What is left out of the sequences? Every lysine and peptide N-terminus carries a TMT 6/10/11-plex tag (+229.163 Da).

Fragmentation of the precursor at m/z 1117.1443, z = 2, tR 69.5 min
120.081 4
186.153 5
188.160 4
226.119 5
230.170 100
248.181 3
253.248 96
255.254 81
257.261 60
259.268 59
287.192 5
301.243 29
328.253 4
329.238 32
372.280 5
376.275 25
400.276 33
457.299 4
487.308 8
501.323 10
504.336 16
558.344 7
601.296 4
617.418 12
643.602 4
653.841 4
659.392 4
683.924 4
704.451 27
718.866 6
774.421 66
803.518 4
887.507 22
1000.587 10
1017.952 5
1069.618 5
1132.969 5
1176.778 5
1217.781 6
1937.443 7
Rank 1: VATGTDILSAASNVSLQK
Estimated confidence: 99%
Other possibilities: -
Mods: only the fixed ones
Monoisotopic mass: 2232.2731 Da
Peak identities:
120.081 4 ?
186.153 5 ?
188.160 4 ?
226.119 5 ?
230.170 100 intact tag
248.181 3 ?
253.248 96 ?
255.254 81 ?
257.261 60 ?
259.268 59 ?
287.192 5 ?
301.243 29 a_1
328.253 4 ?
329.238 32 b_1
372.280 5 a_2
376.275 25 y_1
400.276 33 b_2
457.299 4 ?
487.308 8 y_2-NH3
501.323 10 b_3
504.336 16 y_2
558.344 7 b_4
601.296 4 ?
617.418 12 y_3
643.602 4 ?
653.841 4 ?
659.392 4 b_5
683.924 4 ?
704.451 27 y_4
718.866 6 ?
774.421 66 b_6
803.518 4 y_5
887.507 22 b_7
1000.587 10 b_8
1017.952 5 ?
1069.618 5 b_9-H2O
1132.969 5 ?
1176.778 5 ?
1217.781 6 ?
1937.443 7 ?

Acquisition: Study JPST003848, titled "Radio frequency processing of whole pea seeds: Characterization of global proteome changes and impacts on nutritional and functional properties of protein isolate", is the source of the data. Biological source: Lathyrus oleraceus subsp. oleraceus. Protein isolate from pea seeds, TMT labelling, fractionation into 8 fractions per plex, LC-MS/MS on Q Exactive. Proteins were cut into peptides with trypsin. The measurements were made on Q Exactive.